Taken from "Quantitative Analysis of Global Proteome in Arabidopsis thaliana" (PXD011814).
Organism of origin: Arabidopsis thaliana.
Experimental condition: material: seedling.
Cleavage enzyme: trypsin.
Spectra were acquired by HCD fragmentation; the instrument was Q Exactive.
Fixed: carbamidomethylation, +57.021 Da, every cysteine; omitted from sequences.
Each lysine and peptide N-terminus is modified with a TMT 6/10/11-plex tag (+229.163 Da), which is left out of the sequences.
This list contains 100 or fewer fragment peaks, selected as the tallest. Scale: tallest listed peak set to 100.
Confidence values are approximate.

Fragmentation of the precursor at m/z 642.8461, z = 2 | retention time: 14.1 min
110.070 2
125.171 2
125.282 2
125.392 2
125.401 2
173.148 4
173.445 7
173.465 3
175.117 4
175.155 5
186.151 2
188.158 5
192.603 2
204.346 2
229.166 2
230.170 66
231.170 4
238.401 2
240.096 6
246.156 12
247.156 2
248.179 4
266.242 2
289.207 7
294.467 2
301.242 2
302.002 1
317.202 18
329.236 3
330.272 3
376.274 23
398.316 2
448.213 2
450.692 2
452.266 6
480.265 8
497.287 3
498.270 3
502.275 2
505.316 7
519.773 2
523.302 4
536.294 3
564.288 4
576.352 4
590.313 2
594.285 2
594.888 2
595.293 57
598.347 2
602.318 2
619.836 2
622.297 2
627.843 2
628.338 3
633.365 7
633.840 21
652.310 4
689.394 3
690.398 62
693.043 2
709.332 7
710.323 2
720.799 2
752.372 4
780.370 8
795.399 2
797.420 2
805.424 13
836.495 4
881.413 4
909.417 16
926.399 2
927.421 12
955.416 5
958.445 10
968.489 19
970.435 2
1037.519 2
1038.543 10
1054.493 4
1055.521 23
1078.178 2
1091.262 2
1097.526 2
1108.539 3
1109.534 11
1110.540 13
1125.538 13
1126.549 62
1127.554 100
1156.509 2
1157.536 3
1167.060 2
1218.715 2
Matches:
1) SYDGGAEK, 0.99
PTMs: only the fixed ones; Chemical formula: C50[13C]8H91N11[15N]2O19; Calculated monoisotopic mass: 1283.6763 Da; Precursor mass error: +1.0 ppm; Matched intensity: 44%; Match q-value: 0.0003; Observed mass: 1283.678 Da
Labelled peaks: 230.170 -> intact tag; 690.398 -> y5+; 595.293 -> b3+; 376.274 -> y1+; 633.840 -> precursor-H2O++; 968.489 -> y7+; 317.202 -> b1+; 909.417 -> b7+; 805.424 -> y6+; 480.265 -> b2+; 780.370 -> b6+; 289.207 -> a1+; 709.332 -> b5+; 505.316 -> y2+; 452.266 -> a2+; 752.372 -> a6+; 576.352 -> y3+; 881.413 -> a7+; 652.310 -> b4+